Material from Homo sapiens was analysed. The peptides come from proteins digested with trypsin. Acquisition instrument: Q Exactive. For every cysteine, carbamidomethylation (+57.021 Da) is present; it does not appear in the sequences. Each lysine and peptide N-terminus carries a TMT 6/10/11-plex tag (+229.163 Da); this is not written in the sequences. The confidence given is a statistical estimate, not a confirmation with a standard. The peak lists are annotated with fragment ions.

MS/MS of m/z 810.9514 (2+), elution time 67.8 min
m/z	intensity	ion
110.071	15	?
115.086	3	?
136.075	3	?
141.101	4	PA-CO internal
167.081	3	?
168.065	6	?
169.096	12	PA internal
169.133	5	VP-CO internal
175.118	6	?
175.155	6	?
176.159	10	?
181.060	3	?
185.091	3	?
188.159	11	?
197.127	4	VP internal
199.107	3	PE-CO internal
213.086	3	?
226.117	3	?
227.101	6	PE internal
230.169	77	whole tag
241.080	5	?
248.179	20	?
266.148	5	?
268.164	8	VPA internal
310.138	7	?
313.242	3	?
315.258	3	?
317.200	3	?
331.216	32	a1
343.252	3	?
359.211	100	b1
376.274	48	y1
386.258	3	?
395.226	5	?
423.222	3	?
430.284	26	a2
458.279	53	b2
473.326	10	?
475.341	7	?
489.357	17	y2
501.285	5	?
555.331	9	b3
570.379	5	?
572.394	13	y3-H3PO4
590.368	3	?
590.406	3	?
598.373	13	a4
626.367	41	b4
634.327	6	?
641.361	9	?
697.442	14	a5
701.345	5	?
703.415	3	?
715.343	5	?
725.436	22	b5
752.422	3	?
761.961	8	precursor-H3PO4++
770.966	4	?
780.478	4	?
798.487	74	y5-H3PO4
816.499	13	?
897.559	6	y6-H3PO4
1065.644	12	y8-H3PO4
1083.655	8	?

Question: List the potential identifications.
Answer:
- EVPAVPET[+79.9663]LK 0.99